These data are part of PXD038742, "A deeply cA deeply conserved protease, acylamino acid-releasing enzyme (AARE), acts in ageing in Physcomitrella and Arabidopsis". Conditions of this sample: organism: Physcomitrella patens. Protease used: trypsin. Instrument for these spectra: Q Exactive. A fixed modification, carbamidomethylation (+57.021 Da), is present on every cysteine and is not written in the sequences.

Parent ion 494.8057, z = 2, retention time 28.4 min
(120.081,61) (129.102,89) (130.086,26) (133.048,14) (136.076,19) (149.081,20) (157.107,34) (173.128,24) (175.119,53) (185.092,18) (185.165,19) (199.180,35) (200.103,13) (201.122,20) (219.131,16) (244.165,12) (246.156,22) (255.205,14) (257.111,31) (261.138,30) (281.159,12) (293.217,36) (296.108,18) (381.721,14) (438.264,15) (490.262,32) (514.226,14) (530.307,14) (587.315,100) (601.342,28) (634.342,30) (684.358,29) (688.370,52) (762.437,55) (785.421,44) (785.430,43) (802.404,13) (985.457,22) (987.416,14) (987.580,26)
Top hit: LLKDTASLK - strong, 90%
Elemental formula: C44H81N11O14
Monoisotopic mass: 987.5964 Da
Error: +0.4 ppm
Intensity explained: 24%
Cleavages seen: 3 of 8
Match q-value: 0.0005
Marked peaks:
129.102  y1-H2O
130.086  y1-NH3
199.180  a2
201.122  y4-NH3++
381.721  y7++
438.264  y8++
634.342  y6
762.437  y7